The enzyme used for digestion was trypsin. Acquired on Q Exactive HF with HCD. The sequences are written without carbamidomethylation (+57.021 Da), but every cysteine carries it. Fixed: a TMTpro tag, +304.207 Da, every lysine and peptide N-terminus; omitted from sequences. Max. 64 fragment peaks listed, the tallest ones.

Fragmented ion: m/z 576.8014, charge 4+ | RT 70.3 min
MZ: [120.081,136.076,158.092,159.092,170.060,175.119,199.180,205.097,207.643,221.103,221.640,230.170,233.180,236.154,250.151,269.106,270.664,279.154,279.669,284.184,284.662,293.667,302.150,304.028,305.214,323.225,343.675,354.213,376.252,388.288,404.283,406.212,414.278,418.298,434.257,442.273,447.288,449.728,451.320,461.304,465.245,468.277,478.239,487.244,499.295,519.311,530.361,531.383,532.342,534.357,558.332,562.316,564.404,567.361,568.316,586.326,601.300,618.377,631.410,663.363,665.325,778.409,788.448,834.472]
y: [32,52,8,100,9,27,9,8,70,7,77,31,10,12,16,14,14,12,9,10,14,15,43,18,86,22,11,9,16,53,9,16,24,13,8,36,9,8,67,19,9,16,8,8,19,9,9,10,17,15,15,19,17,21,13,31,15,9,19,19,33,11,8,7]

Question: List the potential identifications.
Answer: HGSWGSGLDMHTKPW - 0.99

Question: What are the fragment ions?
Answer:
| m/z | ion |
|---|---|
| 159.092 | immonium W |
| 205.097 | y1 |
| 221.640 | b1²⁺ |
| 250.151 | b2²⁺ |
| 284.662 | b3-H2O²⁺ |
| 293.667 | b3²⁺ |
| 302.150 | y2 |
| 305.214 | tag ion |
| 406.212 | b5-H2O²⁺ |
| 414.278 | a1 |
| 442.273 | b1 |
| 449.728 | b6-H2O²⁺ |
| 478.239 | b7-H2O²⁺ |
| 487.244 | b7²⁺ |
| 499.295 | b2 |
| 558.332 | a3 |
| 568.316 | b3-H2O |
| 586.326 | b3 |
| 601.300 | b9²⁺ |
| 631.410 | TKP internal |

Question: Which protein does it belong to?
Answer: Betaine--homocysteine S-methyltransferase 1 (Bhmt, O09171), residues 328 to 342 (other genes whose proteins hold it: 1).